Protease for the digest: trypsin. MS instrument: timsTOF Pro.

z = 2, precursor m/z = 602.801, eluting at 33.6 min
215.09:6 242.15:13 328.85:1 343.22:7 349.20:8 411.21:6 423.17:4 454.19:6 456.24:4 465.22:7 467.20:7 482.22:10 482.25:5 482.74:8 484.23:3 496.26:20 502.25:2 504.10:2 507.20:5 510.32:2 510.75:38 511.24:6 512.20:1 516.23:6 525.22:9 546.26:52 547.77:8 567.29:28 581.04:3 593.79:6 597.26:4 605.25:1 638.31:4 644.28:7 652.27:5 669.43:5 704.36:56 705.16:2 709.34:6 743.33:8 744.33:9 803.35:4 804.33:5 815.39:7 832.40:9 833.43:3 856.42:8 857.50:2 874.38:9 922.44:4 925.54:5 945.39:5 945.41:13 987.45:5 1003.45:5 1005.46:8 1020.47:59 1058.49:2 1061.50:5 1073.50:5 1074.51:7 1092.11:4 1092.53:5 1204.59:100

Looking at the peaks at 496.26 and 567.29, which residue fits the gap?
Here the gap is 71.03, a match for alanine (A) with its residue mass of 71.04.

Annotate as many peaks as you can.
- 242.15: b3+
- 454.19: internal-GMQH
- 484.23: b5-NH3+
- 496.26: y4+
- 510.75: y9++
- 546.26: y10++
- 567.29: y5+
- 593.79: p-H2O++
- 638.31: b6+
- 704.36: y6+
- 709.34: b7+
- 815.39: y7-NH3+
- 832.40: y7+
- 856.42: b8+
- 987.45: b9+
- 1003.45: y9-NH3+
- 1020.47: y9+
- 1058.49: b10+
- 1204.59: p+

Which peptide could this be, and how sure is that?
IAGMQHAFMAK
P(correct): 99%

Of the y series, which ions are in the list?
y4, y5, y6, y7, y9 and y10.

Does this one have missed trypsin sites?
None were missed.